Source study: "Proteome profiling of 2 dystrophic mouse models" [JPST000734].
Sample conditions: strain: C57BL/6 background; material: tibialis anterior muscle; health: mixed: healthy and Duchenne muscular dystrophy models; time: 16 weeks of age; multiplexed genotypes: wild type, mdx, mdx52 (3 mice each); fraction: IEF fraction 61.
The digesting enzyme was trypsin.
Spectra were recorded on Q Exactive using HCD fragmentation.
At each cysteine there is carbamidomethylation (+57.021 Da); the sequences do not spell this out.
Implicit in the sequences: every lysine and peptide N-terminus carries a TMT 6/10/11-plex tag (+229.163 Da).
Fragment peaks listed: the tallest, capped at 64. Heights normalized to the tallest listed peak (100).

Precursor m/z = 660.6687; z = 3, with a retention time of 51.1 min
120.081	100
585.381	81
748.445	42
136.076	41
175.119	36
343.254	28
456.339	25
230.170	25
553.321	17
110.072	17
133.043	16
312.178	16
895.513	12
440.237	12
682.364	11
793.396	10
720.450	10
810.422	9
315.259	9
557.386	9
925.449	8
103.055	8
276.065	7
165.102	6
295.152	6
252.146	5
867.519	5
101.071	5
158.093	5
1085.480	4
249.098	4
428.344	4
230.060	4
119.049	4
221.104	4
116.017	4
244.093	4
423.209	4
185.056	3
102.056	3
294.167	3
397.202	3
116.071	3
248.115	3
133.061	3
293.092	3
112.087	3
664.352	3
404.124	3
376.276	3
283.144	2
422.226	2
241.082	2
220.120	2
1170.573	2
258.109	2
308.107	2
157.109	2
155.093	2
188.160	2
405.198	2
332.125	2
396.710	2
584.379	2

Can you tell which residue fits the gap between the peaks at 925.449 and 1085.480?
The observed gap, 160.031, agrees with the residue mass of cysteine (C) with carbamidomethylation, 160.031.

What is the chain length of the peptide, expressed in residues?
13 residues long.

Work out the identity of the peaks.
  101.071 imm(Q)
  102.056 imm(E)
  110.072 imm(H)
  112.087 imm(R-NH3)
  120.081 imm(F)
  133.043 imm(C(cam))
  136.076 imm(Y)
  157.109 y1-H2O
  158.093 y1-NH3
  175.119 y1
  230.170 cleaved tag
  244.093 int DQ
  258.109 int QE
  276.065 int CD
  294.167 y2-H2O
  295.152 y2-NH3
  308.107 int FC
  312.178 y2
  315.259 a1
  343.254 b1
  396.710 y6-H2O²⁺
  397.202 y6-NH3²⁺
  404.124 int CDQ
  422.226 y3-H2O
  423.209 y3-NH3
  428.344 a2
  440.237 y3
  456.339 b2
  553.321 y4
  557.386 a3
  585.381 b3
  664.352 y5-H2O
  682.364 y5
  720.450 a4
  748.445 b4
  793.396 y6-NH3
  810.422 y6
  867.519 a5
  895.513 b5
  925.449 y7
  1085.480 y8
  1170.573 b7

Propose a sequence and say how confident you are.
LLEYFCDQELQHR
Conf.: firm

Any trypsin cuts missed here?
Count: 0.

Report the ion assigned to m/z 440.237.
The ion y3 accounts for m/z 440.237: the last 3 residues (QHR), charge 1+.

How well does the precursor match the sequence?
From the calculated m/z, 660.6664, an error of +3.5 ppm follows.

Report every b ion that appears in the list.
b1, b2, b3, b4, b5 and b7.